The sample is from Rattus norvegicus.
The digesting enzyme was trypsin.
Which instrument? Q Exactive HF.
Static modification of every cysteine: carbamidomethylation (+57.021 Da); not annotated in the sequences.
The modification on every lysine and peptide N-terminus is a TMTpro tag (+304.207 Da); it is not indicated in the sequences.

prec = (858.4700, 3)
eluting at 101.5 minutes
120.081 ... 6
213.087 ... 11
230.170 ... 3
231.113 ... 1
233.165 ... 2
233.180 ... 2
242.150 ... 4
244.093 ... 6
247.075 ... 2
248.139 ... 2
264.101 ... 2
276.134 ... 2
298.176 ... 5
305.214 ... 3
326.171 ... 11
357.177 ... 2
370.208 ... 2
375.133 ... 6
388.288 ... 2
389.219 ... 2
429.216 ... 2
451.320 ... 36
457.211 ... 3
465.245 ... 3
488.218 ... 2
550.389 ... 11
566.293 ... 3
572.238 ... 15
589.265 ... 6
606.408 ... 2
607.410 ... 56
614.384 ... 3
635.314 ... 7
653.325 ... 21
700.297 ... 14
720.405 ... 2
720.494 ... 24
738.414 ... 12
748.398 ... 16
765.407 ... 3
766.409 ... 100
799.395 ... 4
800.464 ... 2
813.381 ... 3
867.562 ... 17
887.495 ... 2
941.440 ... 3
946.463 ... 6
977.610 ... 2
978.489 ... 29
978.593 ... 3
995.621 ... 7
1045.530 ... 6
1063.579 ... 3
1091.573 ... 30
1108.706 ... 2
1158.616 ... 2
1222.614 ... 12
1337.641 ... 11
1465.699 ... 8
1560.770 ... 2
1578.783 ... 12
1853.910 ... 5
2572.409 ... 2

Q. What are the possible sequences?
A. {"CTSIPDIMDQLQFIGVK": "confident, 99%"}

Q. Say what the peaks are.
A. 120.08 imm. F | 213.09 int PD | 242.15 int QL | 244.09 int DQ | 247.08 int MD | 248.14 int QF-CO | 276.13 int QF | 298.18 int SIP | 305.21 tag ion | 326.17 int IPD | 357.18 int DQL | 370.21 int QLQ | 375.13 int MDQ | 389.22 int LQF | 451.32 y1 | 457.21 int PDIM | 465.25 b1 | 488.22 int IMDQ | 550.39 y2 | 566.29 b2 | 572.24 int PDIMD | 607.41 y3 | 635.31 b3-H2O | 653.33 b3 | 700.30 int PDIMDQ | 720.49 y4 | 738.41 a4 | 748.40 b4-H2O | 766.41 b4 | 867.56 y5 | 978.49 b6 | 978.59 y6-NH3 | 995.62 y6 | 1063.58 a7 | 1091.57 b7 | 1108.71 y7 | 1222.61 b8 | 1337.64 b9 | 1465.70 b10 | 1560.77 b11-H2O | 1578.78 b11 | 1853.91 b13

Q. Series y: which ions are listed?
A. y1, y2, y3, y4, y5, y6 and y7.

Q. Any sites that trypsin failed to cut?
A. None.

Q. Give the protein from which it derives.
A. Monooxygenase, DBH-like 1 (Moxd1, A0ABK0LIP5), residues 517 to 533.